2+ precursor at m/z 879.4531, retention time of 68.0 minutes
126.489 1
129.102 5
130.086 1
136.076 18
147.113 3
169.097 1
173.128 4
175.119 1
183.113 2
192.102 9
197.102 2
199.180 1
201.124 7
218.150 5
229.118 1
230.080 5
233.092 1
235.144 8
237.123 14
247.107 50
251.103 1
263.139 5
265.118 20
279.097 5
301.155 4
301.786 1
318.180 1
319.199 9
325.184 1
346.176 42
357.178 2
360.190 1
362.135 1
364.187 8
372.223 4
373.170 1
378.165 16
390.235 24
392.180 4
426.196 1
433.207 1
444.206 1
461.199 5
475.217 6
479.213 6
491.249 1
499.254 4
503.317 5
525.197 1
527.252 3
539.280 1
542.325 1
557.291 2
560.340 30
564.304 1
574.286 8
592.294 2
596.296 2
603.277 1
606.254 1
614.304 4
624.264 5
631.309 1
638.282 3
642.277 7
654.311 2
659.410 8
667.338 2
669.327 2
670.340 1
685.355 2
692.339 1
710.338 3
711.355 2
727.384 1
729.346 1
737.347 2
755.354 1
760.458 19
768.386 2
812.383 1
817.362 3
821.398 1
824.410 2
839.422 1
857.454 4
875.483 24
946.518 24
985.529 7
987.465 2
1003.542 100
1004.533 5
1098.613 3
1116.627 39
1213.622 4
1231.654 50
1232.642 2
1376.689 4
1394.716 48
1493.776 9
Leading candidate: YTVYDLGADTVGIATAK
Conf.: secure, 99%
Molecular formula: C79H124N18O27 | Calculated mass: 1756.8883 Da | Explained intensity: 84% | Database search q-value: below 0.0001 | Species: Sordaria macrospora | Precursor neutral mass: 1756.892 Da | Order not shown by the fragments: Y1-T2
Interpreted peaks: {"147.11": "y1", "218.15": "y2", "319.20": "y3", "390.24": "y4", "503.32": "y5", "560.34": "y6", "659.41": "y7", "760.46": "y8", "875.48": "y9", "946.52": "y10", "1003.54": "y11", "1116.63": "y12", "1231.65": "y13", "1394.72": "y14", "1493.78": "y15", "265.12": "b2", "364.19": "b3", "527.25": "b4", "642.28": "b5", "755.35": "b6", "812.38": "b7", "129.10": "y1-H2O", "130.09": "y1-NH3", "201.12": "y2-NH3", "372.22": "y4-H2O", "542.33": "y6-H2O", "985.53": "y11-H2O", "1098.61": "y12-H2O", "247.11": "b2-H2O", "346.18": "b3-H2O", "624.26": "b5-H2O", "737.35": "b6-H2O", "237.12": "a2", "499.25": "a4", "229.12": "internal DL", "235.14": "internal VY-CO", "251.10": "internal YD-CO", "263.14": "internal VY", "279.10": "internal YD", "357.18": "internal DLGA", "373.17": "internal DTVG", "378.17": "internal VYD", "392.18": "internal YDL", "479.21": "internal TVYD", "491.25": "internal VYDL", "136.08": "immonium Y"}

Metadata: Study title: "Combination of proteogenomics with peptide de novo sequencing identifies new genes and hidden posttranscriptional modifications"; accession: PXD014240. Taxonomy: Sordaria macrospora. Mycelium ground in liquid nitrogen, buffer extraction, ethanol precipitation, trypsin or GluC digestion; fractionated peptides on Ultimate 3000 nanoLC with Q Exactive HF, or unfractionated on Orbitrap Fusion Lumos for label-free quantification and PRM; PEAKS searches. Experimental condition: strain: R19027 (wild type); genotype: wild type; genome: PRJNA391581; material: mycelium; time: 7 days; medium: BMM liquid medium; method: trypsin digestion, pH 8. Protease for the digest: trypsin.